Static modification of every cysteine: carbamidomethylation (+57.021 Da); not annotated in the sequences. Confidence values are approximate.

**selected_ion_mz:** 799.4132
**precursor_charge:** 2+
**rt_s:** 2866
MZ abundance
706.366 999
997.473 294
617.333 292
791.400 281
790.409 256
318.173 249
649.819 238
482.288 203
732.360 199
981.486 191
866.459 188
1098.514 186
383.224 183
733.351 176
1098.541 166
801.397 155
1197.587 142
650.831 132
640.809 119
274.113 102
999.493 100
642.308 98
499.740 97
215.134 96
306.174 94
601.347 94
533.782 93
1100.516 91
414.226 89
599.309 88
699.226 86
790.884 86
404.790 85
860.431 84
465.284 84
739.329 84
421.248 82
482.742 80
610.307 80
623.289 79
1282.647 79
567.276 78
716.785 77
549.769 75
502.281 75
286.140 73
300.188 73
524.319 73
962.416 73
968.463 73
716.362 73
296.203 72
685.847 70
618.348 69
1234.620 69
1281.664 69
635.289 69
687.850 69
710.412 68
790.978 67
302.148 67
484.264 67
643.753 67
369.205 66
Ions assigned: 318.17 y_3 +NGK, 617.33 y_5 +WL, 732.36 y_6 +D, 860.43 y_7 +Q, 997.47 y_8 +H, 1098.51 y_9 +T, 549.77 y_9++, 1197.59 y_10 +V, 649.82 y_11++ +T, 706.37 y_12++ +L, 300.19 b_3 +SVL, 601.35 b_6 +TVT, 866.46 b_8 +HQ, 981.49 b_9 +D, 414.23 y_4-NH3, 640.81 y_11-H2O++, 383.22 b_4-H2O, 482.29 b_5-H2O, 482.74 b_9-NH3++, 790.41 parent-H2O++, 790.88 parent-NH3++
Peptide: SVLTVTHQDWLNGK - high
PTMs: none | Elemental formula: C71H112N20O22 | Calculated mass: 1596.8260 Da | Explained intensity: 52% | Bonds covered: 9 of 13 | Neutral mass: 1596.812 Da | Peptide ends: one end was not made by the enzyme

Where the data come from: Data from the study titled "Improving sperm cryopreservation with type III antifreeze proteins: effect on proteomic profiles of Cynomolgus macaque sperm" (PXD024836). Sample conditions: organism: Macaca fascicularis; material: sperm. Digestion was done with trypsin. The measurements were made on timsTOF Pro.